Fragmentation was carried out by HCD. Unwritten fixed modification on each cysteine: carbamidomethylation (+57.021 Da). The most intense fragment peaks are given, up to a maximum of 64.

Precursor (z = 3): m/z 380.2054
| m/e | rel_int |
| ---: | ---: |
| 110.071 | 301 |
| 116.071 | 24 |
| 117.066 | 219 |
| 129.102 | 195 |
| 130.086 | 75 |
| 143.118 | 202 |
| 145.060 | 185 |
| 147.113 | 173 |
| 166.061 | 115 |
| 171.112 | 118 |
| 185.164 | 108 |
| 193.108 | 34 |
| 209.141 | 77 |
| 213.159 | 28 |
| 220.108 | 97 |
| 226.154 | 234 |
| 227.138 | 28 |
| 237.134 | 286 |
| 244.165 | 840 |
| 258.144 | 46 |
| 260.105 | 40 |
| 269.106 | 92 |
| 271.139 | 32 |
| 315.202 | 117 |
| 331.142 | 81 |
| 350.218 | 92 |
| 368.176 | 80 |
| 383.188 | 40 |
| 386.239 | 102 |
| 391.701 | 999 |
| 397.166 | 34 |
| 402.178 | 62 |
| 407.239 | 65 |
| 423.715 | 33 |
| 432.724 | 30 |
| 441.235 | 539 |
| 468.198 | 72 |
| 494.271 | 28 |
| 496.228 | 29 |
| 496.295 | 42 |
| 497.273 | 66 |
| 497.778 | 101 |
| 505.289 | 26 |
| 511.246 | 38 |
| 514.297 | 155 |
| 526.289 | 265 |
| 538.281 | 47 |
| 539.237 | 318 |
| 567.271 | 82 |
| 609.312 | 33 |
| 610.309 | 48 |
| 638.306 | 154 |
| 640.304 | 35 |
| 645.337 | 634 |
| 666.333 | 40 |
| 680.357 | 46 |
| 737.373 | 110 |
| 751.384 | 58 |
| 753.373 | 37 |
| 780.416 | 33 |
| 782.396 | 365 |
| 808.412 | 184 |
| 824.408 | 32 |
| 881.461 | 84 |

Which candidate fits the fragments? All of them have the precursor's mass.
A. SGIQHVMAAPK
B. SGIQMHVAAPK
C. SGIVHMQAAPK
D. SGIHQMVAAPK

Option C, SGIVHMQAAPK. b and y ions matched in the spectrum: 12 for A, 12 for B, 17 for C and 12 for D.

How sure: 0.99
Fragment matches: imm(H) 110.071, a2 117.066, y1-H2O 129.102, y1-NH3 130.086, int. GI-CO 143.118, b2 145.060, y1 147.113, int. GI 171.112, int. IV-CO 185.164, int. VH-CO 209.141, int. IV 213.159, y2-H2O 226.154, y2-NH3 227.138, int. VH 237.134, y2 244.165, b3 258.144, int. MQ 260.105, int. HM 269.106, int. QAA 271.139, y3 315.202, int. MQA 331.142, int. IVH 350.218, int. VHM 368.176, y7-NH3^2+ 383.188, y4 386.239, y7^2+ 391.701, int. HMQ 397.166, int. MQAA 402.178, int. GIVH 407.239, y8-NH3^2+ 432.724, y8^2+ 441.235, int. HMQA 468.198, b5 494.271, y5-NH3 497.273, y9^2+ 497.778, y5 514.297, y10^2+ 526.289, y6 645.337, b7 753.373, y7 782.396, b8 824.408, y8 881.461